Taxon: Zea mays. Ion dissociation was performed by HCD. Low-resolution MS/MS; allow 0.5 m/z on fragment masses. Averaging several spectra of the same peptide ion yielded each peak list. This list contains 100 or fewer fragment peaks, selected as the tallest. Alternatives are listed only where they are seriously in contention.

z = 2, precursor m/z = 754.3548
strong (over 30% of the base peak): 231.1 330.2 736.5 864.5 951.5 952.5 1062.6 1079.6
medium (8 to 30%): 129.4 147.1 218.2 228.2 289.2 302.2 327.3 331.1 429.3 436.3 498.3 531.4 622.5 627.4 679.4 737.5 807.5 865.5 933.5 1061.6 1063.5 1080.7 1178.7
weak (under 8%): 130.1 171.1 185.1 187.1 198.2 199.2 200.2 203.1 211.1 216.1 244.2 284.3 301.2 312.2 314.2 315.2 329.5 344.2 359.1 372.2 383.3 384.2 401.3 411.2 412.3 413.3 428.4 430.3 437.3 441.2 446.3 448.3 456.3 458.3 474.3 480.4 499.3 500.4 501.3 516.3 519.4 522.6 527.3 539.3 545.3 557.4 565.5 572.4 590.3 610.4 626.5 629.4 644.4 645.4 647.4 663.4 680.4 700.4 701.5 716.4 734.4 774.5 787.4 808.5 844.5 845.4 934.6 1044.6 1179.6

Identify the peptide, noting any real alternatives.
DDVVQSGAGGGEFAAK (prob. 0.99)

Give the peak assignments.
130.1	y1-NH3
147.1	y1
203.1	a2
218.2	y2
231.1	b2
289.2	y3
302.2	a3
312.2	b3-H2O
330.2	b3
401.3	a4
411.2	b4-H2O
429.3	b4
430.3	b4 isotope
436.3	y4
437.3	y4 isotope
531.4	y12-H2O++
539.3	b5-H2O
557.4	b5
565.5	y5
622.5	y6
627.4	b6-NH3
644.4	b6
679.4	y7
680.4	y7 isotope
701.5	b7
736.5	y8
737.5	y8 isotope
807.5	y9
808.5	y9 isotope
864.5	y10
865.5	y10 isotope
933.5	y11-H2O
951.5	y11
952.5	y11 isotope
1044.6	a12
1061.6	y12-H2O
1062.6	y12-NH3
1063.5	y12-NH3 isotope
1079.6	y12
1080.7	y12 isotope
1178.7	y13
1179.6	y13 isotope

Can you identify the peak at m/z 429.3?
The peak at m/z 429.3 belongs to b4, i.e. the first 4 residues (DDVV), charge 1+.

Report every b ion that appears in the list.
b2, b3, b4, b5, b6 and b7.